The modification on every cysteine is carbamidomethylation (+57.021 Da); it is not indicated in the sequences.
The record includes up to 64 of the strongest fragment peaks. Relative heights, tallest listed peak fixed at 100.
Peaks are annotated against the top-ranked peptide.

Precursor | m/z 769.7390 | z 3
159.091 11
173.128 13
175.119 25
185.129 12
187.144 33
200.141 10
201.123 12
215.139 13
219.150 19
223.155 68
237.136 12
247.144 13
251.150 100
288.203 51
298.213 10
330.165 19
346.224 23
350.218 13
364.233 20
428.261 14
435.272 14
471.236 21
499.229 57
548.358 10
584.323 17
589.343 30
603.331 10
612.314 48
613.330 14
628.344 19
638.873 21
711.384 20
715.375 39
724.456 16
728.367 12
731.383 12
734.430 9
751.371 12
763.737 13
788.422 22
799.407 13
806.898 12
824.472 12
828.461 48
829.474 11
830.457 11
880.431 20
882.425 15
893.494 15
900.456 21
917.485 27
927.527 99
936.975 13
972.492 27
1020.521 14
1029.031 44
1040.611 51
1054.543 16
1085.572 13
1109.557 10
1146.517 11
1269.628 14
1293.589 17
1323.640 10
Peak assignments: W immonium 159.091, y1 175.119, a2 223.155, b2 251.150, internal LIA 298.213, b3-18 346.224, b3 364.233, b4 435.272, b5 548.358, y4 603.331, y5 731.383, precursor-18^3+ 763.737, y14^2+ 806.898, y6 830.457, y15^2+ 880.431, y7-17 900.456, y7 917.485, y16^2+ 936.975, y17^2+ 972.492, y18-17^2+ 1020.521, y18^2+ 1029.031, y8 1054.543, y19^2+ 1085.572, y10 1269.628, y11-17 1323.640
Plausible peptides:
1. HLIALFSNAANTHSVQWLER [firm]
Mods: none | Error: +1.4 ppm | Cleavages seen: 13 of 19 | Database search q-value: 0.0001 | Observed mass: 2306.195 Da | Order taken from the database: S7-A10, N11-T12, W17-E19

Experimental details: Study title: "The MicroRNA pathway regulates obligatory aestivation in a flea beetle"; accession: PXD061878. Sample source (organism): Psylliodes chrysocephalus. Experimental condition: material: whole body, adult females (pool of 4). Protease for the digest: trypsin. Spectra were acquired by HCD fragmentation; the instrument was Q Exactive.